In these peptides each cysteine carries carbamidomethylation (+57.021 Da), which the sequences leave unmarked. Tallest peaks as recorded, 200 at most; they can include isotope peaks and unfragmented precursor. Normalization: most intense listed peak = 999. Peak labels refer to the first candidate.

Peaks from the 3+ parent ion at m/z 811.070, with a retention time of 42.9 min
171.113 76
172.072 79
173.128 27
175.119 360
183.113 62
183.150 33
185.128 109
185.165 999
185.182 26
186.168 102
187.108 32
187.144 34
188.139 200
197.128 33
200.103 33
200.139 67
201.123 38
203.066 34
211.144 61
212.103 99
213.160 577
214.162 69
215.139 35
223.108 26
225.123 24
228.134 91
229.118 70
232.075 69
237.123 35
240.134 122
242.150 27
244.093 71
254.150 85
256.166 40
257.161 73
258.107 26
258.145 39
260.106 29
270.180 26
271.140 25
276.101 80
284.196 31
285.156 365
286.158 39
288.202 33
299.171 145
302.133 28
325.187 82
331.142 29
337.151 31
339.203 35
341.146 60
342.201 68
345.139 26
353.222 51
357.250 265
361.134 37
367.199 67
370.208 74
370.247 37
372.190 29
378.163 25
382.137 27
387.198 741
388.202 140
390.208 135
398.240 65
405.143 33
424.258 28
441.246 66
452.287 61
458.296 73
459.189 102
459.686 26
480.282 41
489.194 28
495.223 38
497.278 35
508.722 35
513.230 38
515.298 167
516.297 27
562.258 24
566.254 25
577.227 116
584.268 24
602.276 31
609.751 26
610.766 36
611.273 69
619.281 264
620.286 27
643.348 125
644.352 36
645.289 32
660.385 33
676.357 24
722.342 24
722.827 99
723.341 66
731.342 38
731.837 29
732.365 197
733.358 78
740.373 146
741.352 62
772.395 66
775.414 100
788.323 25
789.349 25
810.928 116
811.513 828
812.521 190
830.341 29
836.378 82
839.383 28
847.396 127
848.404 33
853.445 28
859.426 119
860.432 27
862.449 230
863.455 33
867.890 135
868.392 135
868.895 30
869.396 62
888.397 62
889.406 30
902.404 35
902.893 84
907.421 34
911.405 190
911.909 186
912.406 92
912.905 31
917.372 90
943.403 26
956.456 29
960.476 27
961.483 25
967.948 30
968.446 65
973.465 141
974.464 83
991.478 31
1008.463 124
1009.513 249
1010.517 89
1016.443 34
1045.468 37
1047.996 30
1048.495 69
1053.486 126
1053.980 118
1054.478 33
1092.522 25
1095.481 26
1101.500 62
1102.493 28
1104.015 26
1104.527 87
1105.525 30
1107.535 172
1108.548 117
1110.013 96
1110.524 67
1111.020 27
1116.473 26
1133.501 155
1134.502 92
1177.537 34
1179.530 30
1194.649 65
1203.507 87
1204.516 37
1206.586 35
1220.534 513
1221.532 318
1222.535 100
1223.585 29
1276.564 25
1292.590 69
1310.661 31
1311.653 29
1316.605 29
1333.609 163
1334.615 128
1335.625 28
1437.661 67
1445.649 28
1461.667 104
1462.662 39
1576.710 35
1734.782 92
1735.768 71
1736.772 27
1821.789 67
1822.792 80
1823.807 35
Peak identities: 175.119: y1+ +R | 387.198: y3+ +PD | 515.298: y4+ +K | 643.348: y5+ +Q | 772.395: y6+ +E | 859.426: y7+ +S | 973.465: y8+ +N | 1133.501: y9+ +C | 1220.534: y10+ +S | 610.766: y10++ | 1333.609: y11+ +L | 1461.667: y12+ +Q | 731.342: y12++ | 1576.710: y13+ +D | 839.383: y14++ +T | 1734.782: y15+ +G | 867.890: y15++ | 1821.789: y16+ +S | 911.405: y16++ | 967.948: y17++ +L | 1053.486: y19++ +GN | 1110.013: y20++ +L | 213.160: b2+ +LV | 497.278: y4-H2O+ | 956.456: y8-NH3+ | 1116.473: y9-NH3+ | 1203.507: y10-NH3+ | 1316.605: y11-NH3+ | 722.342: y12-H2O++ | 722.827: y12-NH3++ | 902.404: y16-H2O++ | 902.893: y16-NH3++ | 1016.443: y18-NH3++ | 1101.500: y20-NH3++ | 480.282: b5-NH3+ | 1194.649: b12-NH3+ | 185.165: a2+ | 171.113: internal LG | 172.072: internal GN | 173.128: internal LS-CO | 183.113: internal LS-H2O | 200.139: internal NL-CO | 201.123: internal LS | 228.134: internal NL | 240.134: internal LSG-H2O | 242.150: internal QL | 244.093: internal DQ | 257.161: internal QK | 258.107: internal EQ | 258.145: internal LSG | 270.180: internal VLG | 285.156: internal LGN | 345.139: internal TDQ | 361.134: internal SGTD | 372.190: internal GNLS | 398.240: internal LGNL | 186.168: a2+ 13C | 214.162: b2+ 13C | 286.158: internal LGN 13C | 388.202: y3+ 13C | 516.297: y4+ 13C | 644.352: y5+ 13C | 860.432: y7+ 13C | 868.392: y15++ 13C | 868.895: y15++ 13C2 | 869.396: y15++ 13C3 | 911.909: y16++ 13C | 912.406: y16++ 13C2 | 912.905: y16++ 13C3 | 968.446: y17++ 13C | 974.464: y8+ 13C | 1053.980: y19++ 13C | 1054.478: y19++ 13C2 | 1134.502: y9+ 13C | 1204.516: y10-NH3+ 13C | 1221.532: y10+ 13C | 1222.535: y10+ 13C2 | 1334.615: y11+ 13C | 1335.625: y11+ 13C2 | 1462.662: y12+ 13C | 1822.792: y16+ 13C | 1823.807: y16+ 13C2
Ranked matches: {"LVLGNLSGTDQLSCNSEQKPDR": "high, 99%"}
Modified residues: only the fixed ones
Elemental formula: C99H167N31O38S
Monoisotopic mass: 2430.1809 Da
Bonds covered: 18 of 21
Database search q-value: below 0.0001
Order taken from the database: L1-V2, G4-N5, P20-D21

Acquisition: The sample originates from Homo sapiens. Experimental condition: strain: SW1710; material: cultured cells; genotype: empty vector control; health: urothelial carcinoma; medium: DMEM GlutaMAX with 10% fetal calf serum. Digestion: trypsin. The instrument in this experiment was Q Exactive; ions were fragmented by HCD.